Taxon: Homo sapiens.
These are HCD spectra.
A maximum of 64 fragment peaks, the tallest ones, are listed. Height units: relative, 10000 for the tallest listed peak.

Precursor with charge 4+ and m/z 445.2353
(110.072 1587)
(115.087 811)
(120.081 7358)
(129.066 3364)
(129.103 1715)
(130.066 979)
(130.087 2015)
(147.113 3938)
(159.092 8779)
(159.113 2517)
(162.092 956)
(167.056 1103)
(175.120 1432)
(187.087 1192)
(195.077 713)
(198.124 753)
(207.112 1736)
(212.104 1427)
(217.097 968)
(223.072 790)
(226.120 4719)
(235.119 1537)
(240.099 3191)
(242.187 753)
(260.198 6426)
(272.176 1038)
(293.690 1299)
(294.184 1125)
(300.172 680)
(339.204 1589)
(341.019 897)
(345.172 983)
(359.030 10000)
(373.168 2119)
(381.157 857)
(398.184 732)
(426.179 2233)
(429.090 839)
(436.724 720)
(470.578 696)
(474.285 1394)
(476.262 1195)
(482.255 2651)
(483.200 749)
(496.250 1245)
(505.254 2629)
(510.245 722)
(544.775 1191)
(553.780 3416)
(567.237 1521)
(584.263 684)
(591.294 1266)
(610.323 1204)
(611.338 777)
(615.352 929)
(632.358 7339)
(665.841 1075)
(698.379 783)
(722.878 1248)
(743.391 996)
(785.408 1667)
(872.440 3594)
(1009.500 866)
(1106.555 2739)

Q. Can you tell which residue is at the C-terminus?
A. Arginine [R].

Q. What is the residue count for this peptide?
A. 15 residues in total.

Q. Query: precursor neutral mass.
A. Using (m/z − 1.00728) × 4, the mass is 1776.912 Da.

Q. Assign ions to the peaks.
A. {"imm(H)": 110.072, "imm(F)": 120.081, "imm(W)": 159.092, "y(1)": 175.120, "a(2)": 207.112, "b(2)-H2O": 217.097, "int. PQL": 339.204, "y(7)++": 436.724, "y(3)": 474.285, "int. QLPH": 476.262, "y(12)+++": 482.255, "y(8)-H2O++": 496.250, "y(8)++": 505.254, "y(9)-H2O++": 544.775, "y(9)++": 553.780, "y(10)++": 610.323, "y(4)": 611.338, "y(11)-NH3++": 665.841, "y(5)": 698.379, "y(12)++": 722.878, "y(6)": 785.408, "y(7)": 872.440, "y(8)": 1009.500, "y(9)": 1106.555}

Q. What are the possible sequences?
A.
  FSVPQLPHSSSHWLR (confidence 99%)